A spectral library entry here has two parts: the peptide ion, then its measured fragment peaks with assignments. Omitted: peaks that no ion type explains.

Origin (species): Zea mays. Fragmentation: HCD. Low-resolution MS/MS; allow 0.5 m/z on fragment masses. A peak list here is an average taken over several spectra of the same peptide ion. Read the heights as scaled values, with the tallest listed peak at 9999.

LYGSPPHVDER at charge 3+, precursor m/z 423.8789
- 136.1	9999 immonium Y
- 157.1	4719 y1-H2O
- 175.1	1875 y1
- 249.1	2732 a2
- 287.1	1108 y2-NH3
- 304.1	7031 y2
- 328.2	3586 y5 2+
- 376.7	3935 y6 2+ or b7 2+
- 419.1	2328 y3
- 420.1	594 y3 iso1
- 518.2	1797 y4 or b5
- 655.3	1887 y5
- 656.3	796 y5 iso1
- 752.3	5239 y6 or b7
- 849.3	1183 y7
- 850.3	552 y7 iso1
Probability: 0.99

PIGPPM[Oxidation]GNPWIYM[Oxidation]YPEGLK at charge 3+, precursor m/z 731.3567
- 129.1	2908 y1-H2O
- 136.1	3766 immonium Y
- 159.1	2146 immonium W
- 183.1	4133 a2
- 439.1	2278 b9 2+
- 523.4	2040 b10-H2O 2+
- 532.2	1939 b10 2+
- 543.3	7548 y5
- 544.3	2355 y5 iso1
- 609.4	4011 b6
- 658.3	2367 y10 2+
- 666.4	1847 b7
- 706.4	5749 y6
- 780.3	9999 b8
- 781.3	4849 b8 iso1
- 853.4	2908 y7
- 1016.4	7214 y8
- 1017.4	3164 y8 iso1
- 1063.4	2104 b10
- 1129.5	3757 y9
- 1130.6	2093 y9 iso1
Probability: 0.98

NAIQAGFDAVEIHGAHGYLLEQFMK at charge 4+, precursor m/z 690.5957
- 136.1	1974 immonium Y
- 147.2	2119 y1
- 158.2	9999 a2
- 186.2	7294 b2
- 278.3	2563 y2
- 281.2	1782 b3-H2O
- 282.2	2654 b3-NH3
- 299.3	7519 b3
- 425.3	2697 y3
- 536.4	1745 y8 2+ or y4-NH3
- 553.5	2551 y4
- 682.5	2966 y5
- 697.6	2519 y12 2+
- 754.9	1693 y20 3+
- 766.2	8949 y13 2+
- 795.5	3393 y6
- 822.8	5268 y14 2+
- 887.2	8173 y15 2+
- 908.5	2602 y7
- 936.8	6171 y16 2+
- 972.3	6498 y17 2+
- 1029.8	7724 y18 2+
- 1071.7	1411 y8
- 1128.7	3979 y9
- 1129.6	2059 y9 iso1
- 1131.9	4853 y20 2+
- 1167.4	4506 y21 2+
- 1265.7	2768 y10
- 1393.8	3320 y12
- 1394.8	2076 y12 iso1
- 1530.9	1881 y13
Probability: 0.99

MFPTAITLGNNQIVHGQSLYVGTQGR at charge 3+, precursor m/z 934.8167
- 136.1	1009 immonium Y
- 175.1	984 y1
- 251.2	4055 a2
- 279.2	890 b2
- 360.2	845 y3
- 518.3	3347 y5
- 519.4	832 y5 iso1
- 617.5	1647 y6
- 652.1	1720 y12 2+
- 661.4	825 b6
- 763.5	976 y7-NH3
- 780.5	1887 y7
- 842.5	2145 y24 3+
- 964.8	9716 y18 2+
- 980.6	2215 y9
- 981.6	973 y9 iso1
- 1021.3	5795 y19 2+
- 1071.9	9999 y20 2+
- 1108.7	1288 y10
- 1128.4	4521 y21 2+
- 1163.9	3921 y22 2+
- 1165.7	5390 y11
- 1166.7	2968 y11 iso1
- 1214.5	1919 y23 2+
- 1263.0	3366 y24 2+
- 1302.7	5429 y12
- 1303.7	4016 y12 iso1
- 1401.8	3401 y13 or b13
- 1514.9	880 y14
Probability: 0.99